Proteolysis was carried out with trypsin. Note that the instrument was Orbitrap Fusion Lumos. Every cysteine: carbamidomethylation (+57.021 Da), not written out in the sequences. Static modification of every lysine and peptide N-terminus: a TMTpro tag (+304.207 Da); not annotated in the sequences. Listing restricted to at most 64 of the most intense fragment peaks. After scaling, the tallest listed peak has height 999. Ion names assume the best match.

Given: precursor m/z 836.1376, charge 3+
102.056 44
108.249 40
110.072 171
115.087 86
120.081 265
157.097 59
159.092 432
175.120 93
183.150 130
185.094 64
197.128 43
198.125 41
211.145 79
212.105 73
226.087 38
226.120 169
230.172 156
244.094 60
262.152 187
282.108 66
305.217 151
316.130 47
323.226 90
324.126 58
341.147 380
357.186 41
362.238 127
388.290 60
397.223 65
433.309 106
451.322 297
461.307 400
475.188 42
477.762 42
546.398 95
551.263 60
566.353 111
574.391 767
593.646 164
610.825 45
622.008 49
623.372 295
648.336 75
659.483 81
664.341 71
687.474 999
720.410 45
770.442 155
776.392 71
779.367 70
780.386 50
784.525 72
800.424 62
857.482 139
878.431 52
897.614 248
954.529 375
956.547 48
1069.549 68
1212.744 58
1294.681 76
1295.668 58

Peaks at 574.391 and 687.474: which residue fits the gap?
That is a gap of 113.083, so it matches leucine or isoleucine (L/I) (residue mass 113.084).

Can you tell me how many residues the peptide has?
17 amino acid residues.

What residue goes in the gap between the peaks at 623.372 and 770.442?
A residue mass of 147.068, that of phenylalanine (F), matches the observed gap of 147.070.

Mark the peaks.
451.322,y1
566.353,y2
623.372,y3
770.442,y4
857.482,y5
954.529,y6
477.762,y6++
1069.549,y7
1294.681,y9
362.238,b1
461.307,b2
574.391,b3
687.474,b4
784.525,b5
897.614,b6
1212.744,b8
433.309,a2
546.398,a3
659.483,a4
157.097,int(PS-CO)
183.150,int(LP-CO)
185.094,int(PS)
198.125,int(PQ-CO)
211.145,int(LP)
226.120,int(PQ)
244.094,int(QD)
316.130,int(WE)
341.147,int(PQD)
397.223,int(PIW)
102.056,Imm-E
120.081,Imm-F
159.092,Imm-W
305.217,tag ion

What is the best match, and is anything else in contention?
GVILPIWEPQDPSFGDK (prob. 0.99)

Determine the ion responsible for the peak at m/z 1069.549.
At m/z 1069.549 the ion is y7, which denotes the last 7 residues (DPSFGDK), charge 1+.

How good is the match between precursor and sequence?
Expected m/z 836.1328; deviation +5.8 ppm.